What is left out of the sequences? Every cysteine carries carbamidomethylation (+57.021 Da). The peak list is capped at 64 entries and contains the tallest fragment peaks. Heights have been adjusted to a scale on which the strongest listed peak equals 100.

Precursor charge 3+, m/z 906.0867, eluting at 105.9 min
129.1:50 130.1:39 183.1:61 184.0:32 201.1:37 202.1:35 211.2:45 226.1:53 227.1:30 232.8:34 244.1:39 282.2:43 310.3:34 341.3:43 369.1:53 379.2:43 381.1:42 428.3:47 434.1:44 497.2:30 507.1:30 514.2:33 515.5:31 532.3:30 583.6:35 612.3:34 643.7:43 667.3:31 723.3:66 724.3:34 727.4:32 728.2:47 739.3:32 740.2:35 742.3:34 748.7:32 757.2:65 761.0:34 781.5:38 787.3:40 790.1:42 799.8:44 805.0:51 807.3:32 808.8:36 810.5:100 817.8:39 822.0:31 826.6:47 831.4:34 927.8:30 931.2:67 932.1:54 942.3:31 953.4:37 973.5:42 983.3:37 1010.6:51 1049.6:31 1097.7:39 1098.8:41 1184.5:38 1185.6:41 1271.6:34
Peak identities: 434.1 (y4), 723.3 (y7 +STT), 1184.5 (y12), 1271.6 (y13 +S), 742.3 (y15^2 +PD), 532.3 (b5), 757.2 (b7 +PQ), 1185.6 (b23^2), 810.5 (b15^2 or y8), 724.3 (y7 13C)
Best hit: QDSNSPQPIVS[Phospho]PDSSSSLSSTTSSLK 98%
Modifications: phosphorylation on S11; Elemental formula: C107H179N30O50P; Calculated mass: 2715.2124 Da; Error: +9.5 ppm; Matched intensity: 19%; Backbone bonds with an ion: 8 of 25; Protein match: Protein ECM21 (ECM21, P38167); Location: 488-513; Residues the ladder does not order: Q1-S5, P6-Q7, P8-S11, P12-D13, S15-S19, S20-T22, S24-K26

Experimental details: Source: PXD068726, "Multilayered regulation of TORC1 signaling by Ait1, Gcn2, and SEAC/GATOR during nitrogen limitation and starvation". The sample was sourced from Saccharomyces cerevisiae. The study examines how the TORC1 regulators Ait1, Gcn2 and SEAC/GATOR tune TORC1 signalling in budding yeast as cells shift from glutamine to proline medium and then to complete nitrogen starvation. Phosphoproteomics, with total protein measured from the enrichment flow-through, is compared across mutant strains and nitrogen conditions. Proteins reduced/alkylated (TCEP, iodoacetamide), digested with LysC then trypsin, C18 desalted, phosphopeptides enriched with Ti(IV)-IMAC (flow-through kept for total protein); label-free LC-MS/MS on Orbitrap Fusion Lumos. Enzyme used for proteolysis: trypsin. Recorded on Orbitrap Fusion Lumos. Fragment m/z values are accurate only to about 0.5.